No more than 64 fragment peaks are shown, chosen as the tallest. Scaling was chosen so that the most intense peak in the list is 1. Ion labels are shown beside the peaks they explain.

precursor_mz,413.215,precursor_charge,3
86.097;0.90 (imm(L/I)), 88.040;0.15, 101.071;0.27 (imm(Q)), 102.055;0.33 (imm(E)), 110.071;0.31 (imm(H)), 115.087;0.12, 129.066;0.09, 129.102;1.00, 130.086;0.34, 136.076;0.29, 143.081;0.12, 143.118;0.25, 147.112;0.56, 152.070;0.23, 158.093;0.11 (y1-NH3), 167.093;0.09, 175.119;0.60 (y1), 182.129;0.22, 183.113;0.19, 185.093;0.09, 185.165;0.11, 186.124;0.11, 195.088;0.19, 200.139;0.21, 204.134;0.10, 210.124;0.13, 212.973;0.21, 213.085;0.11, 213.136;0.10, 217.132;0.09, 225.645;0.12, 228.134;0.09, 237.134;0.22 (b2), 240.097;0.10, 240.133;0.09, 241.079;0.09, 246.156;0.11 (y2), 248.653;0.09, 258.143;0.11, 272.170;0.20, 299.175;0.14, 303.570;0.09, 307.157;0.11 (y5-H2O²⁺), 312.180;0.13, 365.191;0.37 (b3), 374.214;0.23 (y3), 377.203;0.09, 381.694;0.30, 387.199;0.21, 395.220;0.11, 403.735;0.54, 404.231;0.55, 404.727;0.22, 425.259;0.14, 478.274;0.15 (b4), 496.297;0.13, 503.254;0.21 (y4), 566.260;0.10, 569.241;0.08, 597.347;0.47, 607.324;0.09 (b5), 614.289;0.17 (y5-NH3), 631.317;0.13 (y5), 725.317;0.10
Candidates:
* VHQLEQEQAR: almost certain, 99%
Mods: none; Calculated monoisotopic mass: 1236.6211 Da; Intensity explained: 31%; Backbone bonds with an ion: 8 of 9; Protein: BSD domain-containing protein 1 (BSDC1, Q3SX22); Taxon: Bos taurus; Measured neutral mass: 1236.623 Da; Order taken from the database: V1-H2

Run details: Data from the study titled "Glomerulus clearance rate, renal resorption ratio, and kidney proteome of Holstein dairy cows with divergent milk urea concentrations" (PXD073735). Species sampled: Bos taurus. The enzyme used for digestion was trypsin. Source instrument: Q Exactive HF.